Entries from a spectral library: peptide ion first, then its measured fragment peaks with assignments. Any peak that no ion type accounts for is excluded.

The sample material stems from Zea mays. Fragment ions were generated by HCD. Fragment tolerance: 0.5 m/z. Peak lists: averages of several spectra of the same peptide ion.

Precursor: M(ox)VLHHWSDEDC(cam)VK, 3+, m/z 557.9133
• 147.16[39] <y(1)+>
• 159.11[90] <imm. W>
• 219.23[70] <a(2)+>
• 246.24[18] <y(2)+>
• 247.20[23] <b(2)+>
• 360.24[27] <b(3)+>
• 388.28[22] <y(3)-H2O+>
• 406.27[35] <y(3)+>
• 497.31[26] <b(4)+>
• 521.44[32] <y(4)+>
• 588.52[67] <y(9)++>
• 606.39[15] <a(5)+>
• 632.42[13] <y(5)-H2O+>
• 634.40[23] <b(5)+>
• 650.37[34] <y(5)+>
• 656.95[44] <y(10)++>
• 713.56[34] <y(11)++>
• 765.41[41] <y(6)+>
• 852.47[100] <y(7)+>
• 853.46[26] <y(7)+ iso1>
• 1038.53[65] <y(8)+>
• 1039.48[19] <y(8)+ iso1>
• 1175.59[39] <y(9)+>
• 1176.59[16] <y(9)+ iso1>
Confidence in the match: 99%

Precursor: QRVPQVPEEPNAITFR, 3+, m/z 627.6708
• 367.23[7] <b(3)-NH3+>
• 423.32[17] <y(3)+>
• 481.36[7] <b(4)+>
• 536.43[12] <y(4)+>
• 587.48[27] <y(10)++>
• 609.44[68] <b(5)+>
• 610.45[19] <b(5)+ iso1>
• 690.53[4] <b(6)-H2O+>
• 708.54[66] <b(6)+>
• 709.52[16] <b(6)+ iso1>
• 721.51[15] <y(6)+>
• 722.55[5] <y(6)+ iso1>
• 818.55[100] <y(7)+>
• 819.54[32] <y(7)+ iso1>
• 929.59[6] <y(8)-H2O+>
• 947.61[26] <y(8)+>
• 948.60[10] <y(8)+ iso1>
• 1063.62[17] <b(9)+>
• 1076.64[19] <y(9)+>
• 1077.60[7] <y(9)+ iso1>
• 1173.67[66] <y(10)+>
• 1174.68[29] <y(10)+ iso1>
Confidence in the match: 99%

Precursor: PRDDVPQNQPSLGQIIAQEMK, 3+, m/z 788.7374
• 147.16[10] <y(1)+>
• 260.26[7] <y(2)-H2O+>
• 484.32[59] <b(4)+>
• 518.36[7] <y(4)-NH3+>
• 535.37[10] <y(4)+>
• 583.40[100] <b(5)+>
• 584.37[24] <b(5)+ iso1>
• 606.41[28] <y(5)+>
• 657.84[14] <y(12)++>
• 680.48[6] <b(6)+>
• 719.49[30] <y(6)+>
• 808.51[37] <b(7)+>
• 832.55[19] <y(7)+>
• 894.57[4] <a(8)+>
• 922.55[30] <b(8)+>
• 960.62[9] <y(8)+>
• 1017.62[48] <y(9)+>
• 1018.63[18] <y(9)+ iso1>
• 1050.57[42] <b(9)+>
• 1051.56[15] <b(9)+ iso1>
• 1130.71[16] <y(10)+>
• 1131.71[7] <y(10)+ iso1>
• 1296.78[5] <y(12)-H2O+>
• 1314.79[72] <y(12)+>
• 1315.79[35] <y(12)+ iso1>
Confidence in the match: 99%

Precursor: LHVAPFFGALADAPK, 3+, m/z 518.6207
• 147.10[16] <y(1)+>
• 226.24[26] <y(2)-H2O+>
• 244.19[100] <y(2)+>
• 251.16[58] <b(2)+ or y(5)++>
• 315.26[35] <y(3)+>
• 350.28[53] <b(3)+>
• 351.31[12] <b(3)+ iso1>
• 421.31[62] <b(4)+>
• 422.26[19] <b(4)+ iso1>
• 430.31[32] <y(4)+>
• 431.21[10] <y(4)+ iso1>
• 435.42[19] <b(8)++>
• 483.29[9] <y(5)-H2O+>
• 501.32[76] <y(5)+>
• 502.27[20] <y(5)+ iso1>
• 614.43[54] <y(6)+>
• 615.42[24] <y(6)+ iso1>
• 637.44[16] <a(6)+>
• 665.45[80] <b(6)+>
• 666.45[35] <b(6)+ iso1>
• 685.48[30] <y(7)+>
• 686.44[10] <y(7)+ iso1>
• 742.49[88] <y(8)+>
• 743.42[36] <y(8)+ iso1>
• 869.51[32] <b(8)+>
• 870.52[13] <b(8)+ iso1>
• 889.58[17] <y(9)+>
• 890.60[9] <y(9)+ iso1>
• 940.62[21] <b(9)+>
• 941.50[14] <b(9)+ iso1>
Confidence in the match: 99%